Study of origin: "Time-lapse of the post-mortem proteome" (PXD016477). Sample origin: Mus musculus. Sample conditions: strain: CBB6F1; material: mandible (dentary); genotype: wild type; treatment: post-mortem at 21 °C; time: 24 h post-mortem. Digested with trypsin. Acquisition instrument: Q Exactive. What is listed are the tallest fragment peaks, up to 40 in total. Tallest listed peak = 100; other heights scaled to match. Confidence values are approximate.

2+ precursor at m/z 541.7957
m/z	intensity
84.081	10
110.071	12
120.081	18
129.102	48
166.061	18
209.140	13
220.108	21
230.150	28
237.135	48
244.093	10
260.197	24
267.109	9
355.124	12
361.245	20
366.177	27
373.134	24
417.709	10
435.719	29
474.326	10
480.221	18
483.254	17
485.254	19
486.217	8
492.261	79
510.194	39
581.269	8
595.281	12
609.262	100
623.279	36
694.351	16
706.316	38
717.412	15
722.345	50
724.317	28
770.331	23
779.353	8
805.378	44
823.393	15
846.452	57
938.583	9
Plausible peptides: {"VHENEITKL": "confident"}
Modifications: none; Calculated mass: 1081.5768 Da; Precursor mass error: +0.1 ppm; Share of listed intensity explained: 69%; Bonds covered: 7 of 8; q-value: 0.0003; Protein match: Decorin (Dcn, P28654); Residues: 152-160; Specificity: one end was not made by the enzyme; Order not shown by the fragments: K8-L9
Matched peaks: 84.081 -> K-NH3 immonium; 110.071 -> H immonium; 209.140 -> a2; 230.150 -> int TK; 237.135 -> b2; 244.093 -> int EN; 260.197 -> y2; 267.109 -> int HE; 355.124 -> int ENE-H2O; 361.245 -> y3; 366.177 -> b3; 373.134 -> int ENE; 474.326 -> y4; 480.221 -> b4; 483.254 -> y8-H2O^2; 486.217 -> int ENEI; 492.261 -> y8^2; 510.194 -> int HENE; 581.269 -> a5; 609.262 -> b5; 694.351 -> a6; 717.412 -> y6; 722.345 -> b6; 805.378 -> b7-H2O; 823.393 -> b7; 846.452 -> y7